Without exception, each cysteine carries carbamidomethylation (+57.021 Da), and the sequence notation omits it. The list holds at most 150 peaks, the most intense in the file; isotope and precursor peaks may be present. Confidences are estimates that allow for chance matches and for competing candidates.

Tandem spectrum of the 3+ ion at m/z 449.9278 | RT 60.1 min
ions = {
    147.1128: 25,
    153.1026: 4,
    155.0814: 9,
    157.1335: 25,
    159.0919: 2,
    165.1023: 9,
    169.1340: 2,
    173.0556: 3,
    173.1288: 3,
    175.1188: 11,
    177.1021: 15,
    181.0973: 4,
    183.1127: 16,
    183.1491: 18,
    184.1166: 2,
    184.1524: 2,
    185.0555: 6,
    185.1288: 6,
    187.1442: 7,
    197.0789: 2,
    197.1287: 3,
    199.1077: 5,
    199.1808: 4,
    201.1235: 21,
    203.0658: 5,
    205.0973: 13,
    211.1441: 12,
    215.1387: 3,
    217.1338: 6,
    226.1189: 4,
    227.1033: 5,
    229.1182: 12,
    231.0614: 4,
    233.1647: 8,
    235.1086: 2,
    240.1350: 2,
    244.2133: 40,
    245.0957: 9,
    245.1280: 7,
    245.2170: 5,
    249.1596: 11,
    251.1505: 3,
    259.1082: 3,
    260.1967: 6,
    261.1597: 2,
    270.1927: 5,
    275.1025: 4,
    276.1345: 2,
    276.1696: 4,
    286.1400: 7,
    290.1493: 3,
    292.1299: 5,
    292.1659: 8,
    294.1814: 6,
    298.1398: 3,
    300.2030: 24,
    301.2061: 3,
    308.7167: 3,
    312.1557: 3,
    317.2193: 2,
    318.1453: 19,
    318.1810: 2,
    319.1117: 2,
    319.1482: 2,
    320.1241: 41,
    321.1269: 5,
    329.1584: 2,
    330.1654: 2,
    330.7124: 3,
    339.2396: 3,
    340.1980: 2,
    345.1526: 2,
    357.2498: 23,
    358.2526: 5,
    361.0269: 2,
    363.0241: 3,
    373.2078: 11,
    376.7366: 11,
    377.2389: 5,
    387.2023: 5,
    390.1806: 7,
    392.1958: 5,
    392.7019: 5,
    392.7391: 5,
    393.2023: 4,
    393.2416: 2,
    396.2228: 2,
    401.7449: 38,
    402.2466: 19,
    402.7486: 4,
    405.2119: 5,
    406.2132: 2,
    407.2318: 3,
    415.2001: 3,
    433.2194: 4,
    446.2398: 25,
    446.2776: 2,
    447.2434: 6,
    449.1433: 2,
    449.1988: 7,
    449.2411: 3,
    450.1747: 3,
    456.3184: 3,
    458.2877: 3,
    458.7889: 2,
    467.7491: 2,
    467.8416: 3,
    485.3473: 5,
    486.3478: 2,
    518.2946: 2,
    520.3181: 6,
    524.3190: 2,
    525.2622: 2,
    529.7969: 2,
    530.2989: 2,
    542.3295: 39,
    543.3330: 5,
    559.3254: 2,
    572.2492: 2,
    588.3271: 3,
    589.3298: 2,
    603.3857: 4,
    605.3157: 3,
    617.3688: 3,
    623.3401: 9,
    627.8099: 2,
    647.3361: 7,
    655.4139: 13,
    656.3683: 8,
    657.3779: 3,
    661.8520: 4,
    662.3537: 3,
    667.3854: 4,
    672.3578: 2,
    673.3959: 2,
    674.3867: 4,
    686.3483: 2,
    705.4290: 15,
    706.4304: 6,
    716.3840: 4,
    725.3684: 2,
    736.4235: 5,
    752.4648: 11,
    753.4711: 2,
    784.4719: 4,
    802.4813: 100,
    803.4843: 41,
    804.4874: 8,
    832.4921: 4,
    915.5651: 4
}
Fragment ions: 147.1128 (y1 +K), 260.1967 (y2 +L), 357.2498 (y3 +P), 485.3473 (y4 +K), 705.4290 (y6 +GY), 802.4813 (y7 +P), 401.7449 (y7^2), 915.5651 (y8 +I), 458.2877 (y8^2), 229.1182 (b2 +LD), 286.1400 (b3 +G), 339.2396 (y3-H2O), 415.2001 (b4-H2O), 201.1235 (a2), 674.3867 (parent^2), 318.1453 (PGY internal), 318.1810 (GFI internal), 320.1241 (DGF internal), 446.2398 (PGYK internal), 319.1482 (PGY internal iso1), 321.1269 (DGF internal iso1), 358.2526 (y3 iso1), 402.2466 (y7^2 iso1), 402.7486 (y7^2 iso2), 447.2434 (PGYK internal iso1), 458.7889 (y8^2 iso1), 486.3478 (y4 iso1), 706.4304 (y6 iso1), 803.4843 (y7 iso1), 804.4874 (y7 iso2)
Proposed sequence: LDGFIPGYKPLK
Confidence in the match: near certain
Mods: none
Monoisotopic mass: 1346.7598 Da
Precursor error: +1.3 ppm
Matched intensity: 41%
Backbone bonds with an ion: 9 of 11
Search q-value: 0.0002
Source protein: CXXC-rich protein (EHI_111990, C4M7I1)
Location: 131-142
Precursor neutral mass: 1346.762 Da

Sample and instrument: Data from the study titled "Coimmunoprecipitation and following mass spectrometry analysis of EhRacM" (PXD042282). Source species: Entamoeba histolytica HM-1:IMSS. Experimental condition: strain: HM-1:IMSS; material: trophozoites; genotype: HA-EhRacM overexpression; treatment: DSP crosslinking; medium: BIS medium; extract: anti-HA co-immunoprecipitation eluate. Digestion enzyme: trypsin. The mass spectrometer was Orbitrap Fusion Lumos.